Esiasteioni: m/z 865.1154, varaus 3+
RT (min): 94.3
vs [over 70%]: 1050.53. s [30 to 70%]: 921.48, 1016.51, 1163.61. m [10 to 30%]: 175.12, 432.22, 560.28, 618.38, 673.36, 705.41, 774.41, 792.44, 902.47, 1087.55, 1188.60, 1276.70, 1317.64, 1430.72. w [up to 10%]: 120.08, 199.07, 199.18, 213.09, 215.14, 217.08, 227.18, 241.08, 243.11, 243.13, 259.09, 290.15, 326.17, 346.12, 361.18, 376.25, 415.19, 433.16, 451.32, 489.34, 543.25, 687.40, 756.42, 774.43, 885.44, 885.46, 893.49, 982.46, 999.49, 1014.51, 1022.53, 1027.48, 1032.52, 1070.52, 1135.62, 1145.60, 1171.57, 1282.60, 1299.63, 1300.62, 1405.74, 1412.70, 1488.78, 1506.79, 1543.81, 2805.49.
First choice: [+304.2071]-ALESSEELLETANQTLQAADR, probability 99%
Modifications: a TMTpro tag on the N-terminus
Matched intensity: 94%
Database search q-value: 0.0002
From protein: Fibronectin type III and SPRY domain-containing protein 1 (Fsd1, A0A9K3Y875)
Protein's organism: Rattus norvegicus
Labelled peaks:
y1	175.12
y2	290.15
y3	361.18
y4	432.22
y5	560.28
y6	673.36
y7	774.41
y8	902.47
y9	1016.51
y10	1087.55
y11	1188.60
y12	1317.64
y13	1430.72
y14	1543.81
b1	376.25
b2	489.34
b3	618.38
b4	705.41
b5	792.44
b6	921.48
b7	1050.53
b8	1163.61
b9	1276.70
b10	1405.74
b11	1506.79
y4-NH3	415.19
y5-NH3	543.25
y8-NH3	885.44
y9-NH3	999.49
y10-NH3	1070.52
y11-NH3	1171.57
y12-H2O	1299.63
y12-NH3	1300.62
y13-H2O	1412.70
b4-H2O	687.40
b5-H2O	774.43
b7-H2O	1032.52
b8-H2O	1145.60
b11-H2O	1488.78
a6	893.49
a7	1022.53
a8	1135.62
internal ES-H2O	199.07
internal LL-CO	199.18
internal TL	215.14
internal ES	217.08
internal LL	227.18
internal EE-H2O	241.08
internal NQ	243.11
internal LE	243.13
internal EE	259.09
internal SEE	346.12
internal ESSE	433.16

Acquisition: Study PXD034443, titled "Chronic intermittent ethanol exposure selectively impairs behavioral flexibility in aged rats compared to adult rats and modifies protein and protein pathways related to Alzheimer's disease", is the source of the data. Species sampled: Rattus norvegicus. Conditions of this sample: material: hippocampus; time: aged (70 weeks old at start); tmt mix: ethanol gavage and water gavage rats; fraction: 16. Protein digestion was performed with trypsin. The experiment used Q Exactive HF as its mass spectrometer.